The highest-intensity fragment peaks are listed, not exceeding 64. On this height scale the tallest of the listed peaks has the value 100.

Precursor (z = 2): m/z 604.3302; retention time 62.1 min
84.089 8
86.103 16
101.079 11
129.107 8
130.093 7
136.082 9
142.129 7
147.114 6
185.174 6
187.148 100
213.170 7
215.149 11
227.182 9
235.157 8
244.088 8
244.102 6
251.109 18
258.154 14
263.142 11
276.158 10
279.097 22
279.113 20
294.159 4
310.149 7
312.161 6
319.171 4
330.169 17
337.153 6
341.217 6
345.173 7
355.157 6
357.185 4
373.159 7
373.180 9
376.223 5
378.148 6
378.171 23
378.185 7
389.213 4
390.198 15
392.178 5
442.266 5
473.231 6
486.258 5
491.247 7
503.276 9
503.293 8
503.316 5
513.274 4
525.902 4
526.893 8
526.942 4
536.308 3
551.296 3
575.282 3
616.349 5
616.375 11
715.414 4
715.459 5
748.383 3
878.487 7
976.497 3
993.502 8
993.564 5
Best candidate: TLDYVLLNEK, probability 99%
Molecular formula: C55H90N12O18
Calculated mass: 1206.6496 Da
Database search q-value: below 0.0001
From protein: D-alanine--D-alanine ligase (ddl, A0A377ISF1)
Residues: 153-162
Order taken from the database: T1-L2
Peaks accounted for: 147.114 = y1; 276.158 = y2; 390.198 = y3; 503.276 = y4; 616.375 = y5; 715.414 = y6; 878.487 = y7; 993.502 = y8; 330.169 = b3; 258.154 = y2-H2O; 373.180 = y3-NH3; 486.258 = y4-NH3; 976.497 = y8-NH3; 312.161 = b3-H2O; 187.148 = a2; 341.217 = int(LLN); 376.223 = int(YVL); 378.171 = int(DYV); 392.178 = int(LDY); 491.247 = int(LDYV)

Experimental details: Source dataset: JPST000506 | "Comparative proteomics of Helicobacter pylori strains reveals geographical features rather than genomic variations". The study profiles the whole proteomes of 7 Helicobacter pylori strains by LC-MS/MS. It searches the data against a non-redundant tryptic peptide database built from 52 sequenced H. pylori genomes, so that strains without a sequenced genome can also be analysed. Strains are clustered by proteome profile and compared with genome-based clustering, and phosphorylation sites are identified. Recorded for this sample: organism: Helicobacter pylori. Digestion was done with trypsin.